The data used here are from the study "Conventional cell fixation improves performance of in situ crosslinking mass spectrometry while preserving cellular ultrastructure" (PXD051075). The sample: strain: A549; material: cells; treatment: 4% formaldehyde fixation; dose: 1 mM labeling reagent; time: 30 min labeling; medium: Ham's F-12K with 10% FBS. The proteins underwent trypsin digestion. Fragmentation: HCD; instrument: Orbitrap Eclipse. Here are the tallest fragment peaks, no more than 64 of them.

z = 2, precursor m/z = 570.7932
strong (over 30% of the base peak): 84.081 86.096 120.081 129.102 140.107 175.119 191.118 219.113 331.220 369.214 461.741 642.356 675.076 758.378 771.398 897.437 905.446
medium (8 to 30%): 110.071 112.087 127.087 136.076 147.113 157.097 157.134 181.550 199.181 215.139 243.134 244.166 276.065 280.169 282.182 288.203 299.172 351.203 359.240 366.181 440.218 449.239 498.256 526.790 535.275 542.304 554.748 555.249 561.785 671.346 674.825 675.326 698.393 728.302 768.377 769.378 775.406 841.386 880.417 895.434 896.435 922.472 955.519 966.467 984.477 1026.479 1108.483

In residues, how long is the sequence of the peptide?
Number of residues: 9.

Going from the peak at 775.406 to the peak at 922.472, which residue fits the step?
The step is 147.066; phenylalanine (F) has residue mass 147.068 and matches it.

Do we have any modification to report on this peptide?
No reportable modification.

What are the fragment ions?
175.12,y1+
331.22,y2+
280.17,y4++
775.41,y6+
922.47,y7+
461.74,y7++
535.28,y8++
219.11,b2+
366.18,b3+
966.47,b8+
542.30,y4-NH3+
671.35,y5-NH3+
758.38,y6-NH3+
905.45,y7-NH3+
191.12,a2+
561.79,precursor-H2O++
112.09,imm R-NH3
120.08,imm F

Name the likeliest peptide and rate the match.
AFFSEVERR, probability 0.99

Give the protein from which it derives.
Proliferation-associated protein 2G4 (PA2G4, Q9UQ80, Homo sapiens), residues 264 to 272.